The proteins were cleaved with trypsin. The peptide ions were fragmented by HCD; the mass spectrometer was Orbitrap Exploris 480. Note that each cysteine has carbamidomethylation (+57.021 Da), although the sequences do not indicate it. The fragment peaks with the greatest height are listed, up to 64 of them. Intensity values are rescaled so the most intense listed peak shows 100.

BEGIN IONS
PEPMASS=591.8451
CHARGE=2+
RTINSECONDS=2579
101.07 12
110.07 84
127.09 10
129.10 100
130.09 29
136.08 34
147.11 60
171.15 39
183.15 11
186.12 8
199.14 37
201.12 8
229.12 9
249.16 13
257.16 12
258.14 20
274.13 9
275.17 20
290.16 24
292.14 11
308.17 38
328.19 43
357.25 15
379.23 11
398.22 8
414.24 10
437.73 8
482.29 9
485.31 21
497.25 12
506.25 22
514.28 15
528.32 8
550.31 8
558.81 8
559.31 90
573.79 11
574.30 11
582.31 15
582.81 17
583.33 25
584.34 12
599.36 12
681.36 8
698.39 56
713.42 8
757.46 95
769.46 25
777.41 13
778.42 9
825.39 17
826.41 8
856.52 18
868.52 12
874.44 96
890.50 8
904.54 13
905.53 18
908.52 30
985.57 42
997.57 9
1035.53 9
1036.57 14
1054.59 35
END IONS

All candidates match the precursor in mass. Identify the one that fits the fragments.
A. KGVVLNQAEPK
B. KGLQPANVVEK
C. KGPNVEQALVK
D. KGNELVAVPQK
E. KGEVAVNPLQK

KGEVAVNPLQK (E). In terms of matched b and y ions, the counts are 5 for A, 5 for B, 5 for C, 7 for D and 15 for E.

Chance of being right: 99%
Assignments:
101.07  Imm-Q
129.10  y1-H2O
130.09  y1-NH3
147.11  y1
186.12  b2
257.16  y2-H2O
258.14  y2-NH3
275.17  y2
398.22  b8^2+
414.24  b4
485.31  y4
583.33  precursor-NH3^2+
584.34  b6
599.36  y5
681.36  b7-NH3
698.39  b7
769.46  y7
778.42  b8-NH3
868.52  y8
890.50  b9-H2O
908.52  b9
997.57  y9
1036.57  b10
1054.59  y10
Further peaks fit a co-eluting peptide: VVEVPASNLKK [z=2] - b2 199.14, b3 328.19, y7 757.46, y8 856.52, y9 985.57